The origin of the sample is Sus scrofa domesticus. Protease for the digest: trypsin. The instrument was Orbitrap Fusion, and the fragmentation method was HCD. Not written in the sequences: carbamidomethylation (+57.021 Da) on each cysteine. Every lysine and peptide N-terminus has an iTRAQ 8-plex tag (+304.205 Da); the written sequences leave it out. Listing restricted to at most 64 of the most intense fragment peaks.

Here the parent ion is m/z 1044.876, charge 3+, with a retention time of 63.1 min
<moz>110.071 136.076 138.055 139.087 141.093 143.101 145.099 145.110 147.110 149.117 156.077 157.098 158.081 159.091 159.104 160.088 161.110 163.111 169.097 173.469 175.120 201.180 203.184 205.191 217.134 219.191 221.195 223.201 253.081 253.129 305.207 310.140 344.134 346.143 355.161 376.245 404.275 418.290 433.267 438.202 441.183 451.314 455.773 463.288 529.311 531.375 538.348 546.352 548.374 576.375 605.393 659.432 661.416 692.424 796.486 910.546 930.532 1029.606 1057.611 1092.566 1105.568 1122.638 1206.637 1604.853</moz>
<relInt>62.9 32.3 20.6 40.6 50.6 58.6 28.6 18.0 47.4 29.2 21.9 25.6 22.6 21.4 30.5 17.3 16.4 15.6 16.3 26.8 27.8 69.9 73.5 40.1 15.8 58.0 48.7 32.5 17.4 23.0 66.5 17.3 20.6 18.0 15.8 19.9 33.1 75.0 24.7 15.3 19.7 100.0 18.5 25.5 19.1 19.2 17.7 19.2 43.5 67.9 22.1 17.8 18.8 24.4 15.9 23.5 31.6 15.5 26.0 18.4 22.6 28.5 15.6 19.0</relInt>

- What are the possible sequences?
  QLLHNFPPDQLTSSGAPFWSGPK (fairly high)

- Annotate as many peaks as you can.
  110.071 → immonium H
159.091 → immonium W
310.140 → internal PPD
433.267 → b1
451.314 → y1
455.773 → b5 2+
529.311 → b6 2+
546.352 → b2
548.374 → y2
605.393 → y3
659.432 → b3
692.424 → y4
796.486 → b4
910.546 → b5
1057.611 → b6
1122.638 → y7

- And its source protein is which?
  Ubiquitin-like modifier-activating enzyme 1 (UBA1, A0A0B8RZ10), residues 724 to 746.

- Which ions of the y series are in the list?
  y1, y2, y3, y4 and y7.

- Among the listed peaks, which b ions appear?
  b1, b2, b3, b4, b5 and b6.